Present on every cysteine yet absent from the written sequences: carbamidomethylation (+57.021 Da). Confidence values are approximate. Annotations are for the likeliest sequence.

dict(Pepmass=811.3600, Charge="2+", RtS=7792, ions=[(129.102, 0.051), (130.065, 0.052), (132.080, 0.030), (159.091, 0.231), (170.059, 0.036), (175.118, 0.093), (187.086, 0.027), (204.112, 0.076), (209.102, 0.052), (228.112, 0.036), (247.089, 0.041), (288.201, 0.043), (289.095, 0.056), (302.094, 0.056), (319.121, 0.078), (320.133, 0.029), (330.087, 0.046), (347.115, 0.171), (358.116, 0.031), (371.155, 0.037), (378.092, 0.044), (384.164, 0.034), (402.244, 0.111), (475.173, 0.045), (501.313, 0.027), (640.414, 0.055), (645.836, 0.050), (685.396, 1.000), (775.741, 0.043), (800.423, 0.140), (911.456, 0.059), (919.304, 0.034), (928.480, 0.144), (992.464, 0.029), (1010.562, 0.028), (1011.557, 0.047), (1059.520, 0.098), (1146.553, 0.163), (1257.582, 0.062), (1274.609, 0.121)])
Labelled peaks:
| m/z | ion |
|---|---|
| 159.091 | imm W |
| 175.118 | y1 |
| 288.201 | y2 |
| 289.095 | int(CQ) |
| 319.121 | a2 |
| 347.115 | b2 |
| 402.244 | y3 |
| 475.173 | b3 |
| 501.313 | y4 |
| 685.396 | y6 |
| 800.423 | y7 |
| 911.456 | y8-17 |
| 919.304 | b7-17 |
| 928.480 | y8 |
| 1059.520 | y9 |
| 1146.553 | y10 |
| 1257.582 | y11-17 |
| 1274.609 | y11 |
Rank 1: WCQSMQDPSVNLR isolated at M+1
Confidence: fairly high, 90%
Mods: only the fixed ones | Molecular formula: C67H105N21O22S2 | Explained intensity: 74% | Source protein: Peroxisomal carnitine O-octanoyltransferase (CROT, Q9UKG9) | Residues: 465-477 | Organism: Homo sapiens

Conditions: Species of origin: Homo sapiens. Conditions of this sample: material: glioblastoma cell line cells. Method used for fragmentation: HCD.